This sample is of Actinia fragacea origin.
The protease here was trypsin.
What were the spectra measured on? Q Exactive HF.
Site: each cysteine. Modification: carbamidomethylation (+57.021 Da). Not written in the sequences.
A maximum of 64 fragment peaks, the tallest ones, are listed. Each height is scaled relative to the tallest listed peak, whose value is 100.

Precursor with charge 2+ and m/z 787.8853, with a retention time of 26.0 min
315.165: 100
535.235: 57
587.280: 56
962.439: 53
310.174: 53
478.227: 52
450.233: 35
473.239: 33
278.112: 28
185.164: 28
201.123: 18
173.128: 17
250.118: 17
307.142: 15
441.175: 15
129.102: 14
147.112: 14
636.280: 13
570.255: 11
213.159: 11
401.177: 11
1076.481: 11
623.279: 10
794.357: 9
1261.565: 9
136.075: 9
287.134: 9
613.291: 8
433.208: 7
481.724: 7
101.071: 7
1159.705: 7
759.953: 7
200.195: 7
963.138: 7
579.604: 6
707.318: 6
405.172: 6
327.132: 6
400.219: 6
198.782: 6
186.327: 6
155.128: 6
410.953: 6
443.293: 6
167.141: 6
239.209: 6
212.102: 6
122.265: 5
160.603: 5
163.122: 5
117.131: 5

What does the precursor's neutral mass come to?
First m/z − 1.00728, then × 2: 1573.756 Da.

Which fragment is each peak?
535.235 [y4]; 962.439 [y9]; 185.164 [a2]; 307.142 [y2]; 129.102 [y1-H2O]; 147.112 [y1]; 636.280 [y5]; 213.159 [b2]; 401.177 [int(TGQN)]; 1076.481 [y10]; 794.357 [y7]; 1261.565 [y12]; 287.134 [int(TGQ)]; 481.724 [y9^2]; 101.071 [imm. Q]; 707.318 [y6]

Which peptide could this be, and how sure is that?
IVTGQNPASATPMCK
Chance of being right: 0.99
Close rivals: nothing close